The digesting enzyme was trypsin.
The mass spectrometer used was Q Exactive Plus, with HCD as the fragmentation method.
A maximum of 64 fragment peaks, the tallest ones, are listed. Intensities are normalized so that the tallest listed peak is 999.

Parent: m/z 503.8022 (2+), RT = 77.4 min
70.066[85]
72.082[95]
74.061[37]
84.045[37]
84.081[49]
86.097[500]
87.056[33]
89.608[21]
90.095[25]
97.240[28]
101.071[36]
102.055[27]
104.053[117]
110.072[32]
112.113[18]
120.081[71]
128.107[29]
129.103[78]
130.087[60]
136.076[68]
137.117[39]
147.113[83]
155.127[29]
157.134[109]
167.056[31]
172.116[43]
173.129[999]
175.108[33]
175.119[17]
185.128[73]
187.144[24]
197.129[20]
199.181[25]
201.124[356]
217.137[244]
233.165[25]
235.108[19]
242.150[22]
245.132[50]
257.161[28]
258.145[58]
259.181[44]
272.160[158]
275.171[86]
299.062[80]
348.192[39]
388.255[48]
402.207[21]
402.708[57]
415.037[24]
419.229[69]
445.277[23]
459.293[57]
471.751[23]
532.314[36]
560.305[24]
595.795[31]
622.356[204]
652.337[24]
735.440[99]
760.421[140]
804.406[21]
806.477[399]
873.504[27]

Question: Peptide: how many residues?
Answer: Length: 9 residues.

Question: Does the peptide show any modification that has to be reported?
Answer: The answer is no.

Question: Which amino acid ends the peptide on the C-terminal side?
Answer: That is lysine (K).

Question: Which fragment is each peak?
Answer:
- y1, 147.113
- y2, 275.171
- y3, 388.255
- y4, 459.293
- y5, 622.356
- y6, 735.440
- y7, 806.477
- b2, 201.124
- b3, 272.160
- y1-H2O, 129.103
- y1-NH3, 130.087
- y2-H2O, 257.161
- y2-NH3, 258.145
- a2, 173.129
- int IA-CO, 157.134
- int IA, 185.128
- int YA, 235.108
- int LQ, 242.150
- int AIY, 348.192
- int AIYA, 419.229
- immonium Q-NH3, 84.045
- immonium K-NH3, 84.081
- immonium L/I, 86.097
- immonium Q, 101.071
- immonium Y, 136.076

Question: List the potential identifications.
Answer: SIAIYALQK [very high]

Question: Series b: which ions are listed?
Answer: b2 and b3.

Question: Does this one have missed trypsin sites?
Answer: There are none.